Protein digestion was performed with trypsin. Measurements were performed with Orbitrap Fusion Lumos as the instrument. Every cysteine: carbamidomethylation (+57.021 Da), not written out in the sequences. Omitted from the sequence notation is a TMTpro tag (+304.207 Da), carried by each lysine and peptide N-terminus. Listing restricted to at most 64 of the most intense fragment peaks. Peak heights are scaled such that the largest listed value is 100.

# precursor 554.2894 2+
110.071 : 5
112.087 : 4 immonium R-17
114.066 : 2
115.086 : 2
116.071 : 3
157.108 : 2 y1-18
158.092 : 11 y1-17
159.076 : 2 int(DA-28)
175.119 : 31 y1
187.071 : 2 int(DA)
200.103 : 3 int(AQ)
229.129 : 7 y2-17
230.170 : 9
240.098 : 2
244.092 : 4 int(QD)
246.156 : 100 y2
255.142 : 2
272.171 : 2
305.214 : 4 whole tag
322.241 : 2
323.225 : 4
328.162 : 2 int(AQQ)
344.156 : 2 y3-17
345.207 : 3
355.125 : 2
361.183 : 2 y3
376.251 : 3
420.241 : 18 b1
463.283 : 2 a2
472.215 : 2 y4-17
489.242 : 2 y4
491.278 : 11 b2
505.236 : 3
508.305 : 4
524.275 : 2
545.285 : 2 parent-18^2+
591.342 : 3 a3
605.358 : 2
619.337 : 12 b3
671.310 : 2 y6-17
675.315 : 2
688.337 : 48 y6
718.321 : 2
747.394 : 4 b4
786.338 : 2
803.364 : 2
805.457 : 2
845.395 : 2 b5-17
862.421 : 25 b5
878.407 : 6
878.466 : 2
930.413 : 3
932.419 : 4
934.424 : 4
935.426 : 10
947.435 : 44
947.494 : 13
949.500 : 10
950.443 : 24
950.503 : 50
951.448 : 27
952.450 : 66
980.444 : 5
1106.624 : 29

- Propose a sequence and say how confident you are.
  DAQQDAR
Assignment confidence: secure, 99%

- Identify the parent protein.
  Structural maintenance of chromosomes protein 3 (Smc3, Q9CW03), residues 258 to 264.

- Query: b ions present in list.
  b1, b2, b3, b4 and b5.

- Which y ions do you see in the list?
  y1, y2, y3, y4 and y6.